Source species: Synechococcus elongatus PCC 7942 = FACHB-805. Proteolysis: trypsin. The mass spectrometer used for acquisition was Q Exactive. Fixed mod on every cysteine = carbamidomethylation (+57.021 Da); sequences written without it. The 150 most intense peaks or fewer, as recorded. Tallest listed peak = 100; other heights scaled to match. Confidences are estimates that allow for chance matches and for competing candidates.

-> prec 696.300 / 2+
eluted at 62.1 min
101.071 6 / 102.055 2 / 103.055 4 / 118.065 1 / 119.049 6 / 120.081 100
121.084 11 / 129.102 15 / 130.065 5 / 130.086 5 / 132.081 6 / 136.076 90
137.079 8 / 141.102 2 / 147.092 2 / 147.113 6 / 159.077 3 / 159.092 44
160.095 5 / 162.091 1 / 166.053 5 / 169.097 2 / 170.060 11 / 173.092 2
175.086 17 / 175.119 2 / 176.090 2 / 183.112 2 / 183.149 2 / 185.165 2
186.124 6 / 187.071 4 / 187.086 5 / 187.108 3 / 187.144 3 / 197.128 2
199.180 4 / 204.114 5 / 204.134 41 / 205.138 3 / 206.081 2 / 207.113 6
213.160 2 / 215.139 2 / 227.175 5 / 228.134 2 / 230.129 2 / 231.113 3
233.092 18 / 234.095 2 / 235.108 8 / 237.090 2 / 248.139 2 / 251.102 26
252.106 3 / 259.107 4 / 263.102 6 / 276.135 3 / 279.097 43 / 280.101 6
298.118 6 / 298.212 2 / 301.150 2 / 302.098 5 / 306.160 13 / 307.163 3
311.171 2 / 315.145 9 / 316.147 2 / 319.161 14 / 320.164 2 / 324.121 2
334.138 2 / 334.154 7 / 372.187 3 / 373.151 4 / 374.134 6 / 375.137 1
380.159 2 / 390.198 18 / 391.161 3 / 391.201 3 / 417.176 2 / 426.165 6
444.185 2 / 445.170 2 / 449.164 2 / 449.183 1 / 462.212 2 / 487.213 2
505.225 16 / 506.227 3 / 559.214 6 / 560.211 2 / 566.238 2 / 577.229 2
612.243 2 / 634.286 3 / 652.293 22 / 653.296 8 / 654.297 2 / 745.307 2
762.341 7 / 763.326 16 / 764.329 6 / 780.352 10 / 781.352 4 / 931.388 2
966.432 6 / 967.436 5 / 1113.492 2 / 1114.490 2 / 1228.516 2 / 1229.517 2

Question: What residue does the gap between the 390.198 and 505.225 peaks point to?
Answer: Subtraction gives 115.027, which matches the residue mass of aspartate (D) (115.027).

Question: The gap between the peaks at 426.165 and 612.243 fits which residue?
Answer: Between the peaks lies a gap of 186.078, matching tryptophan (W), for which the residue mass is 186.079.

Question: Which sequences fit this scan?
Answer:
1. YDFWQFDADGK (prob. 0.99)

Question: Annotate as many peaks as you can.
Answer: 147.11 is y(1), 204.13 is y(2), 319.16 is y(3), 390.20 is y(4), 505.23 is y(5), 652.29 is y(6), 780.35 is y(7), 966.43 is y(8), 1113.49 is y(9), 1228.52 is y(10), 279.10 is b(2), 426.17 is b(3), 612.24 is b(4), 129.10 is y(1)-H2O, 130.09 is y(1)-NH3, 186.12 is y(2)-H2O, 187.11 is y(2)-NH3, 301.15 is y(3)-H2O, 372.19 is y(4)-H2O, 487.21 is y(5)-H2O, 634.29 is y(6)-H2O, 762.34 is y(7)-H2O, 763.33 is y(7)-NH3, 251.10 is a(2), 159.08 is internal DA-CO, 187.07 is internal DA, 235.11 is internal DF-CO, 248.14 is internal QF-CO, 263.10 is internal DF, 276.14 is internal QF, 302.10 is internal DAD, 306.16 is internal FW-CO, 315.15 is internal WQ, 334.14 is internal FDA, 334.15 is internal FW, 391.16 is internal QFD, 449.16 is internal FDAD, 449.18 is internal DFW, 462.21 is internal FWQ, 101.07 is imm Q, 120.08 is imm F, 136.08 is imm Y, 159.09 is imm W, 121.08 is imm F isotope, 137.08 is imm Y isotope, 160.10 is imm W isotope, 205.14 is y(2) isotope, 252.11 is a(2) isotope, 280.10 is b(2) isotope, 307.16 is internal FW-CO isotope, 316.15 is internal WQ isotope, 320.16 is y(3) isotope, 391.20 is y(4) isotope, 506.23 is y(5) isotope, 653.30 is y(6) isotope, 654.30 is y(6) 2nd isotope, 764.33 is y(7)-NH3 isotope, 781.35 is y(7) isotope, 967.44 is y(8) isotope, 1114.49 is y(9) isotope, 1229.52 is y(10) isotope

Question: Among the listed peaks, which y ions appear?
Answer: y1, y2, y3, y4, y5, y6, y7, y8, y9 and y10.

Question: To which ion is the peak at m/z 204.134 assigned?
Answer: The peak at m/z 204.134 belongs to y(2), i.e. the last 2 residues (GK), charge 1+.

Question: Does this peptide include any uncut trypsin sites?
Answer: None.